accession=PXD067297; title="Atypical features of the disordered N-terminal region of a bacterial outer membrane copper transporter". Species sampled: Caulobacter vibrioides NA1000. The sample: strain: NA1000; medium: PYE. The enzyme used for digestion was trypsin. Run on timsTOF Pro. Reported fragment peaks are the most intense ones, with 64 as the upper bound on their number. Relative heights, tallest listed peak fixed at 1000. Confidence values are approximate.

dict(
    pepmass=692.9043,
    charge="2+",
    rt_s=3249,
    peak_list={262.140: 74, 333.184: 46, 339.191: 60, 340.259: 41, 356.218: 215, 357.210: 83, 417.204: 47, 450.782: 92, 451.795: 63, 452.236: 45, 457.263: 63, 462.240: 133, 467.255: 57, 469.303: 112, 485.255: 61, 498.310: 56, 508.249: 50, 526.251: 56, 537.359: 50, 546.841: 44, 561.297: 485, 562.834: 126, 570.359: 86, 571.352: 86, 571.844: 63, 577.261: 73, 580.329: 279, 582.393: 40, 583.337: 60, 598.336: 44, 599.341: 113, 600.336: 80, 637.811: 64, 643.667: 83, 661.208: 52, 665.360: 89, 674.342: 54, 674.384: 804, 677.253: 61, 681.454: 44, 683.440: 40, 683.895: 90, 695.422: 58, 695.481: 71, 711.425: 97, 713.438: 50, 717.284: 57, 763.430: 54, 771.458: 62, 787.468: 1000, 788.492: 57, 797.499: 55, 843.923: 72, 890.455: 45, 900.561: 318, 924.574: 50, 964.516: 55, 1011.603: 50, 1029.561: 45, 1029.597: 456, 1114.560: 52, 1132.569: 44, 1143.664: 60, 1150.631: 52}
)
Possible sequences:
1) EILELILVETGR, probability 0.99
PTMs: none; Monoisotopic mass: 1383.7973 Da; Explained intensity: 62%; Bond coverage: 7 of 11; Organism: Caulobacter vibrioides; Observed mass: 1383.794 Da
Fragment ions:
787.47	y7
674.38	y6
561.30	y5
1029.60	y9
900.56	y8
580.33	b5-H2O
356.22	b3
562.83	y10-H2O²⁺
469.30	ILEL internal
711.43	b6
450.78	y8²⁺
683.90	parent-H2O²⁺
457.26	a4
571.84	y10²⁺
485.26	b4
467.26	b4-H2O
1011.60	y9-H2O
333.18	y3
598.34	b5
340.26	LIL internal